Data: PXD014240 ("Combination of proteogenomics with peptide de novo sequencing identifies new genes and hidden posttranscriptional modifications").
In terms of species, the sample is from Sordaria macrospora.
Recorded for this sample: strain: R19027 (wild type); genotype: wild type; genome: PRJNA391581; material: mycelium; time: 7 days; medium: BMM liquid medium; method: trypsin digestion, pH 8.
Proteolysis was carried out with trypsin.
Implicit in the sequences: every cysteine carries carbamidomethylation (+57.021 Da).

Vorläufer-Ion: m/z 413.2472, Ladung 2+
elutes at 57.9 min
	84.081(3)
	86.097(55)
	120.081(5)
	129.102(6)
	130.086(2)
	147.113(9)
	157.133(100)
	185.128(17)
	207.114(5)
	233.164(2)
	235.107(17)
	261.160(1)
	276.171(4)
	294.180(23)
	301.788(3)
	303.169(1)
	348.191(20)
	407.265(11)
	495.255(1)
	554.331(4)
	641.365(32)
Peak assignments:
| m/z | ion |
|---|---|
| 147.113 | y1+ |
| 294.180 | y2+ |
| 407.265 | y3+ |
| 554.331 | y4+ |
| 641.365 | y5+ |
| 185.128 | b2+ |
| 129.102 | y1-H2O+ |
| 130.086 | y1-NH3+ |
| 276.171 | y2-H2O+ |
| 157.133 | a2+ |
| 207.114 | int(SF-CO) |
| 233.164 | int(FL-CO) |
| 235.107 | int(SF) |
| 261.160 | int(FL) |
| 348.191 | int(ISF) |
| 84.081 | K-NH3 immonium |
| 86.097 | L/I immonium |
| 120.081 | F immonium |
Match: AISFLFK (0.99)
Mods: none; Chemical formula: C42H64N8O9; From protein: APP protein (app, Q50JB7); Location: 92-98; Observed mass: 824.480 Da; Order not shown by the fragments: A1-I2